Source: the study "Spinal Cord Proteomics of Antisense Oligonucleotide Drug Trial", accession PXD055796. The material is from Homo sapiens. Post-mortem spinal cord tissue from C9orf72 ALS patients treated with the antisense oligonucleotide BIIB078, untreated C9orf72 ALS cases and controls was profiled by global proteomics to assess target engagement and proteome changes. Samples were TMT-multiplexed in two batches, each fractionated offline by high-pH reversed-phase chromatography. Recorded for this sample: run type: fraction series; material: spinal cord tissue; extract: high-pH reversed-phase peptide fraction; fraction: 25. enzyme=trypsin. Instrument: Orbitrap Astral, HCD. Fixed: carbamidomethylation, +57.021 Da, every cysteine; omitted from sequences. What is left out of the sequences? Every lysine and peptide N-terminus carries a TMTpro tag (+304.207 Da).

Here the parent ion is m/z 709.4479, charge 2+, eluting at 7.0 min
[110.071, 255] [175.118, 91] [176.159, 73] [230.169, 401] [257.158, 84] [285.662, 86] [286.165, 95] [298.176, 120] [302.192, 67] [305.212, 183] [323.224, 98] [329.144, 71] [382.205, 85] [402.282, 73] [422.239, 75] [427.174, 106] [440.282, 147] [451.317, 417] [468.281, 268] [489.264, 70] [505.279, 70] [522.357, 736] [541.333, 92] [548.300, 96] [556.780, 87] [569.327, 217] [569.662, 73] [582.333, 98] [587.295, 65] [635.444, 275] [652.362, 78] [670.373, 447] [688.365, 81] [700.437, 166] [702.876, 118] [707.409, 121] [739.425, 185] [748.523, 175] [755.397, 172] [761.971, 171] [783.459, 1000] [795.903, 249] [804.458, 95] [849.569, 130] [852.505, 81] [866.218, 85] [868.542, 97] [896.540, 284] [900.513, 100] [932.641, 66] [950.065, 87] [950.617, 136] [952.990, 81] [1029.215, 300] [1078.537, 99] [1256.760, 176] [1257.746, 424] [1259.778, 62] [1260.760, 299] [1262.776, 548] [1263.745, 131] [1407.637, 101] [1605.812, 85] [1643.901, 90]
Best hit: YTTLIAK - 99%
Chemical formula: C54[13C]14H114N10[15N]4O17; Calculated monoisotopic mass: 1416.8837 Da; Error: -1.8 ppm; Share of listed intensity explained: 43%; Species: Homo sapiens
Annotation:
451.317 y1
522.357 y2
635.444 y3
748.523 y4
849.569 y5
950.617 y6
468.281 b1
569.327 b2
670.373 b3
783.459 b4
896.540 b5
652.362 b3-H2O
440.282 a1
541.333 a2
868.542 a5
700.437 parent-H2O^2+
305.212 cleaved tag